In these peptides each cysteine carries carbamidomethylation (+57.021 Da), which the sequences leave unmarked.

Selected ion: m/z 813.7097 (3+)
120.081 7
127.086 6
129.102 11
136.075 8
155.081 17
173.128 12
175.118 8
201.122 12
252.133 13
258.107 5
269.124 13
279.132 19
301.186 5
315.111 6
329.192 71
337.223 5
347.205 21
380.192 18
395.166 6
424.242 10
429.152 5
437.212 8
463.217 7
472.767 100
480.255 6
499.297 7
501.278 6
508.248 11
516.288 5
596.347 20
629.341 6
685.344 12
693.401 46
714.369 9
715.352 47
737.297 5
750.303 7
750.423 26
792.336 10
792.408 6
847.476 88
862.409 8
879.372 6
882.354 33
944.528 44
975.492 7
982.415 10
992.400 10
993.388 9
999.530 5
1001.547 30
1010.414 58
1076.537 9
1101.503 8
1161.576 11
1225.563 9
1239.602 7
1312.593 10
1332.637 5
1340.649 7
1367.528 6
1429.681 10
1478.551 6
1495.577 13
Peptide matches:
- GAPGPQGPCGMPGNCGPPGPPGLPGR (confidence 0.99)
Modifications: only the fixed ones | Error: +1.3 ppm | Backbone bonds with an ion: 15 of 25 | Stretches of unproven order: G1-P5, G7-G10, G13-N14, G22-L23, P24-G25
Peak identities: 127.086 internal PG-CO; 155.081 internal PG; 175.118 y1; 252.133 internal PGP; 269.124 internal PGN; 315.111 internal GPC; 329.192 y3; 347.205 y7²⁺; 380.192 b5; 424.242 y9²⁺; 429.152 internal PGNC; 437.212 internal PGPQG; 472.767 y10²⁺; 480.255 a6; 499.297 y5; 501.278 y11²⁺; 508.248 b6; 596.347 y6; 693.401 y7; 715.352 y15²⁺; 750.423 y8; 847.476 y9; 879.372 b10; 944.528 y10; 982.415 a11; 992.400 b11-H2O; 993.388 b11-NH3; 1001.547 y11; 1010.414 b11; 1161.576 y12; 1332.637 y14; 1429.681 y15; 1478.551 b16-NH3; 1495.577 b16

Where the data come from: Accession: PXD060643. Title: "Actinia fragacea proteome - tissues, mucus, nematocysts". Organism(s): Actinia fragacea. Recorded for this sample: extract: SDT buffer protein extract, trypsin digest. The proteins underwent trypsin digestion. The experiment used Q Exactive HF as its mass spectrometer.